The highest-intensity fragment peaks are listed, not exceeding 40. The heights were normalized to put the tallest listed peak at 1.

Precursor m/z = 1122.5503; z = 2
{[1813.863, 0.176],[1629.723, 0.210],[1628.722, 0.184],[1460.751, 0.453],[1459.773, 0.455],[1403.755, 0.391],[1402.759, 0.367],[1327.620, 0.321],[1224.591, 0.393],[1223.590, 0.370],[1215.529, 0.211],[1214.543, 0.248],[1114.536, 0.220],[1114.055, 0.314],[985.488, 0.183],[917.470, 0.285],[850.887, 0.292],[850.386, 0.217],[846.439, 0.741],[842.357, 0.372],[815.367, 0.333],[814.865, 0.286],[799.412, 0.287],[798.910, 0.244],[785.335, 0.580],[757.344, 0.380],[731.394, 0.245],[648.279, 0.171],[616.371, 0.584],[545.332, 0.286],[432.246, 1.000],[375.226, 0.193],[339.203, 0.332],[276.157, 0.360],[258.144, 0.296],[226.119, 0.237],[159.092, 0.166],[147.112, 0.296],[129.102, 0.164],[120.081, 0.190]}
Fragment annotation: 432.25 y4, 616.37 y6, 785.34 b7, 1459.77 y13, 1403.76 y12 M+1, 757.34 b13²⁺, 842.36 b8, 1402.76 y12, 276.16 y2, 815.37 b14²⁺ M+1, 1327.62 b12, 1114.06 precursor-NH3²⁺, 147.11 y1, 258.14 y2-H2O, 850.89 b15²⁺ M+1, 799.41 y14²⁺ M+1, 545.33 y5, 814.87 b14²⁺, 917.47 y8, 1214.54 b11, 731.39 y7, 798.91 y14²⁺, 850.39 b15²⁺, 1629.72 b14 M+1, 375.23 y3, 120.08 imm(F), 1628.72 b14, 648.28 b6, 159.09 imm(W), 129.10 y1-H2O
Call: AGFGWEHGPFQIWDAIGVEK
Estimated confidence: 99%
Not ruled out: none in contention
Modified residues: none
Elemental formula: C107H146N26O28
Calculated monoisotopic mass: 2243.0800 Da
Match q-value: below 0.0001
Source protein: 3-hydroxyacyl-CoA dehydrogenase NAD-binding protein (Celly_2545, F0RIL8)
Taxon: Cellulophaga lytica
Observed mass: 2243.086 Da
Residues the ladder does not order: A1-E6, P9-Q11

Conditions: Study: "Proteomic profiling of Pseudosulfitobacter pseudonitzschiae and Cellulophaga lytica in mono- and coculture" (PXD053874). Species listed for the study: Cellulophaga lytica and Pseudosulfitobacter pseudonitzschiae. Recorded for this sample: material: cells from agar colonies; medium: RMAR agar (1.2% agar). Protease used: trypsin. Note that the data were acquired on Orbitrap Exploris 480 with HCD fragmentation.